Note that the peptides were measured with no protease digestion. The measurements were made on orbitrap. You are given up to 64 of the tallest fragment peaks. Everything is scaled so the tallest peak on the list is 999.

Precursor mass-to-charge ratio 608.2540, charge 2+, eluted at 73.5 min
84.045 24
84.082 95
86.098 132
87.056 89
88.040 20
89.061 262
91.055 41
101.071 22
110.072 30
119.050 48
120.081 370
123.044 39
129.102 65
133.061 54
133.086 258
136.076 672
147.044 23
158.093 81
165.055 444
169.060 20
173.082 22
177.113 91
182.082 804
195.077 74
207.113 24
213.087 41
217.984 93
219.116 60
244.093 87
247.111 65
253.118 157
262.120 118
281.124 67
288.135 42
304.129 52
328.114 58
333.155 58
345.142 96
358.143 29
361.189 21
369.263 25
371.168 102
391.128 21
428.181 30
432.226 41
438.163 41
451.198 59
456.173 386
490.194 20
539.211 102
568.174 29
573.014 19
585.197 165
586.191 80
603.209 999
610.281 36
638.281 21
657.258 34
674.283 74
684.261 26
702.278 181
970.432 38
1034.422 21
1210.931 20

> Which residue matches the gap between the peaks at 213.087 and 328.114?
The gap comes to 115.027. The residue that fits is aspartate (D), residue mass 115.027.

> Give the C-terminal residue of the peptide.
Tyrosine, i.e. Y.

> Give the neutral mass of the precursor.
Result 1214.493 Da; calc: (m/z − 1.00728) × 2.

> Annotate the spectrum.
182.082 -> y1; 253.118 -> y2; 213.087 -> b2; 328.114 -> b3; 456.173 -> b4; 603.209 -> b5; 702.278 -> b6; 1034.422 -> b9; 195.077 -> b2-H2O; 438.163 -> b4-H2O; 539.211 -> b5-CH4SO; 585.197 -> b5-H2O; 638.281 -> b6-CH4SO; 684.261 -> b6-H2O; 970.432 -> b9-CH4SO; 84.045 -> a1; 428.181 -> a4; 674.283 -> a6; 219.116 -> int(M(+15.99)V-CO); 244.093 -> int(DQ); 247.111 -> int(M(+15.99)V); 262.120 -> int(FN); 333.155 -> int(FNA); 345.142 -> int(TDQ); 361.189 -> int(VFN); 391.128 -> int(DQM(+15.99)); 432.226 -> int(VFNA); 490.194 -> int(DQM(+15.99)V); 87.056 -> immonium N; 88.040 -> immonium D; 101.071 -> immonium Q; 120.081 -> immonium F; 136.076 -> immonium Y

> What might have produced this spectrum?
(-17.03)-QTDQM(+15.99)VFNAY
ID confidence: 0.99
Lower-ranked matches: none in contention

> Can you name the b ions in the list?
b2, b3, b4, b5, b6 and b9.

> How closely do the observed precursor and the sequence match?
Since the calculated m/z is 608.2530, the error works out to +1.7 ppm.